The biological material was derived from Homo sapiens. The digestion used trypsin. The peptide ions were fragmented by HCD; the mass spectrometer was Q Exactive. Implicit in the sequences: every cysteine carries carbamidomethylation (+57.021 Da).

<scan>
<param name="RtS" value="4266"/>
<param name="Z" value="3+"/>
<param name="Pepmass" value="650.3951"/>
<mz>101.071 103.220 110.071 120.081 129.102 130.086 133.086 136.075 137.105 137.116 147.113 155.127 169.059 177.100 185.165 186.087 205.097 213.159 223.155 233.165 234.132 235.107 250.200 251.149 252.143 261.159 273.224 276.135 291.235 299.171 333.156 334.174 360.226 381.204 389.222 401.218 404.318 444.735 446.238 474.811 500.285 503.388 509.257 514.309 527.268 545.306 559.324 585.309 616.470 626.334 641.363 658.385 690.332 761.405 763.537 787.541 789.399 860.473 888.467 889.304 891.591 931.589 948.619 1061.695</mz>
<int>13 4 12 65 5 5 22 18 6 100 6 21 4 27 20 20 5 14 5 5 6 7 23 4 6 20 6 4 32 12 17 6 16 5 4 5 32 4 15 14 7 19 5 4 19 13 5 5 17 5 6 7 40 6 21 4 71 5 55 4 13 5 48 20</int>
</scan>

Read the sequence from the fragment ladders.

Precursor m/z = 650.3951, charge = 3+, neutral mass = 1948.163 Da.

With water plus a proton (19.018) as the starting point, the y ladder from the C-terminus reads:
y1 155.127: +136.109 = K(+8.01)
y2 291.235: +136.108 = K(+8.01)
y3 404.318: +113.083 = L/I
y4 503.388: +99.070 = V
y5 616.470: +113.082 = L/I
y6 763.537: +147.067 = F
y7 891.591: +128.054 = Q
y8 948.619: +57.028 = G
y9 1061.695: +113.076 = L/I
Intact peptide (MH+) less the final y ion: 887.48 = an unresolved gap

In the b series, reading runs from the N-terminus and begins at a proton (1.007):
b2 205.097: +204.090 = a gap that could be F + G
b ion 527.268: +322.171 = an unresolved gap
b ion 690.332: +163.064 = Y
b ion 789.399: +99.067 = V
b ion 888.467: +99.068 = V

That gives <204.090><322.171>YVVLGQFLVLK[Label:13C(6)15N(2)]K[Label:13C(6)15N(2)]; these steps do not settle the rest. Leu and Ile weigh the same, so both are written L.

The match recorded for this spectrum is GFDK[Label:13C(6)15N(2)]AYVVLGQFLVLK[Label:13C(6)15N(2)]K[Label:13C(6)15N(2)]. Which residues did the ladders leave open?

GF weighs 204.090, for the gap of 204.090.
DK[Label:13C(6)15N(2)]A weighs 322.173, for the gap of 322.171.
Calculated mass 1948.161 Da; observed 1948.163 Da.

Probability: 99%
Fragment assignments: y_1 at 155.127, y_2 at 291.235, y_3 at 404.318, y_4 at 503.388, y_5 at 616.470, y_6 at 763.537, y_7 at 891.591, y_8 at 948.619, y_8^2 at 474.811, y_9 at 1061.695, b_2 at 205.097, b_5 at 527.268, b_6 at 690.332, b_7 at 789.399, b_8 at 888.467, b_8^2 at 444.735, y_1-18 at 137.116, y_2-18 at 273.224, y_8-17 at 931.589, b_5-18 at 509.257, b_11-17^2 at 585.309, a_2 at 177.100, a_7 at 761.405, a_8 at 860.473, internal VL-28 at 185.165, internal GQ at 186.087, internal VL at 213.159, internal FL-28 at 233.165, internal AY at 235.107, internal LK[Label:13C(6)15N(2)] at 250.200, internal DK[Label:13C(6)15N(2)] at 252.143, internal FL at 261.159, internal QF at 276.135, internal LGQ at 299.171, internal GQF at 333.156, internal AYV at 334.174, internal FLV at 360.226, internal LGQF at 446.238, immonium Q at 101.071, immonium F at 120.081, immonium Y at 136.075